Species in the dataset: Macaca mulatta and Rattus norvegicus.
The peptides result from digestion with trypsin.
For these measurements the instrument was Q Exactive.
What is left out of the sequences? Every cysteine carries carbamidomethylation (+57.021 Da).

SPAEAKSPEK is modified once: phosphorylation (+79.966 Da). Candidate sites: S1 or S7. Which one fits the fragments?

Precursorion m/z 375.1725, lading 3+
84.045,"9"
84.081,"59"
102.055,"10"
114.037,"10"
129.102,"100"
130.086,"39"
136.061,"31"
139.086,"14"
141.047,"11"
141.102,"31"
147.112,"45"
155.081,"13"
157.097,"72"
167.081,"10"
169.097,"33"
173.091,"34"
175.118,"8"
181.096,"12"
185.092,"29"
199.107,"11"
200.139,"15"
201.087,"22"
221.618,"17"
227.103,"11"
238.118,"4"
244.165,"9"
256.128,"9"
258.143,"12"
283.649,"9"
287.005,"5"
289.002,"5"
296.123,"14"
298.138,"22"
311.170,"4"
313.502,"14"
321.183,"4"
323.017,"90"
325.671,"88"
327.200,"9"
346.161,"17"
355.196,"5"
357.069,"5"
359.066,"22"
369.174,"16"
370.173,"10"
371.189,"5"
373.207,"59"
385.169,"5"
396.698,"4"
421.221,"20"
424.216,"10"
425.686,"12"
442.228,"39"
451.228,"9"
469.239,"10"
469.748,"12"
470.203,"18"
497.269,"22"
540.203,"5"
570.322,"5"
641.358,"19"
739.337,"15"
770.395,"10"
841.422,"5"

The residue carrying it is S7: SPAEAKS[+79.9663]PEK. The evidence from b2 at 185.092, y6^2 at 370.173 and y6 at 739.337 fits S7 and not S1.

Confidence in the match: 99%
Explained peaks:
y1	147.112
y3	373.207
y4	540.203
y6	739.337
y6^2	370.173
y9^3	346.161
b2	185.092
b3	256.128
b4	385.169
y1-H2O	129.102
y1-NH3	130.086
y2-H2O	258.143
y3-H2O	355.196
y4-H3PO4	442.228
y4-H3PO4^2	221.618
y5-H3PO4	570.322
y6-H3PO4	641.358
y6-H3PO4^2	321.183
y7-H3PO4	770.395
y7-H2O^2	425.686
y8-H3PO4^2	421.221
y9-H3PO4^2	469.748
b2-H2O	167.081
b3-H2O	238.118
b6-H2O^2	283.649
a2	157.097
internal-PAE	298.138
internal-PAEA	369.174
internal-PAEAK	497.269
imm E-H2O	84.045
imm K-NH3	84.081
imm E	102.055